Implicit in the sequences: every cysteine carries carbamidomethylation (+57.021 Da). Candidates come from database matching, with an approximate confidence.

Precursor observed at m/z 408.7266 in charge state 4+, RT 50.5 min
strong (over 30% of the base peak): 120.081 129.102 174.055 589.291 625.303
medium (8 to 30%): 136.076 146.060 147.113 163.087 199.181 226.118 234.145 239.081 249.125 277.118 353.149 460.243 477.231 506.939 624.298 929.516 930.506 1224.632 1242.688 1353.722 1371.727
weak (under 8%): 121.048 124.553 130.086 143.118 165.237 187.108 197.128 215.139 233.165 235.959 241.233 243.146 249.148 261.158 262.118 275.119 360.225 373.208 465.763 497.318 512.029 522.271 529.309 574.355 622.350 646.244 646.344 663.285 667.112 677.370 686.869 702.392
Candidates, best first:
* IFEANKPMLKSPEK	99%
PTMs: none
Monoisotopic mass: 1630.8753 Da
Share of listed intensity explained: 33%
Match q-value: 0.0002
Residues whose order the peaks leave open: A4-N5, P7-K10, P12-E13
Assignments: 120.08 [F immonium], 129.10 [y1-H2O], 1242.69 [y11], 1353.72 [y12-H2O], 929.52 [y8], 1371.73 [y12], 147.11 [y1], 460.24 [y4], 506.94 [y13^3], 233.17 [a2], 677.37 [y12-H2O^2], 373.21 [y3], 130.09 [y1-NH3], 529.31 [y9^2], 243.15 [b2-H2O], 187.11 [y3^2], 261.16 [b2]

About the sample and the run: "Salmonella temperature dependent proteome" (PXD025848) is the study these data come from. Sampled organism(s): Salmonella enterica subsp. enterica serovar Typhimurium str. 14028S. Sample details: strain: 14028s (NCTC 12023); genotype: wild type; material: whole cell lysate; treatment: growth temperature 20 °C; medium: LB medium. The protein sample was treated with trypsin for digestion. Note that the instrument was Q Exactive.